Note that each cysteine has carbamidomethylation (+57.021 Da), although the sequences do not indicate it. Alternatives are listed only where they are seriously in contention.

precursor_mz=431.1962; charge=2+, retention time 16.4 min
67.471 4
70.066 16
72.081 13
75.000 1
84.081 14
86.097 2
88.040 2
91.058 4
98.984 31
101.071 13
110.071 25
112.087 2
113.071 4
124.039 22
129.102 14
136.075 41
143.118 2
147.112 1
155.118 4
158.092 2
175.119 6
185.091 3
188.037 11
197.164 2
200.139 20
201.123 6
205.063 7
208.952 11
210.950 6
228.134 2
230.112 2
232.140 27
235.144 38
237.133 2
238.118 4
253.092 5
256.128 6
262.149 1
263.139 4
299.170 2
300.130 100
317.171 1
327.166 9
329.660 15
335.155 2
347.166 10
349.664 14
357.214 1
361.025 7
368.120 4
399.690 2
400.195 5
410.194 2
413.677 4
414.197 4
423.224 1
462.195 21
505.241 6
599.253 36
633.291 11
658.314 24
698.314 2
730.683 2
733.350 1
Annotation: imm(V) 72.081 | imm(D) 88.040 | imm(H) 110.071 | imm(R-NH3) 112.087 | imm(Y) 136.075 | y1-NH3 158.092 | y1 175.119 | y2 232.140 | a2 235.144 | int(VH) 237.133 | int(HD) 253.092 | b2 263.139 | y5 2+ 300.130 | y3 347.166 | y6 2+ 349.664 | int(HDD) 368.120 | b3 400.195 | y4 462.195 | y5 599.253 | y6 698.314
Shortlist: {"YVHDDGR": "almost certain"}
PTMs: none
Elemental formula: C36H52N12O13
Bond coverage: 6 of 6
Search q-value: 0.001
Protein match: Glia maturation factor gamma (GMFG, O60234)
Measured neutral mass: 860.378 Da
Order not shown by the fragments: none

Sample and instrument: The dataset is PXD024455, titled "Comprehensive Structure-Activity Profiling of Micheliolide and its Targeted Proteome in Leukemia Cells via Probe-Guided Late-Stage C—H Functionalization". The specimen is from Homo sapiens. The sample: strain: M9-ENL1; material: cell lysate; extract: neutravidin pull-down with biotinylated micheliolide probe. Peptides were generated by digestion with trypsin. Which instrument and fragmentation? Q Exactive Plus and HCD.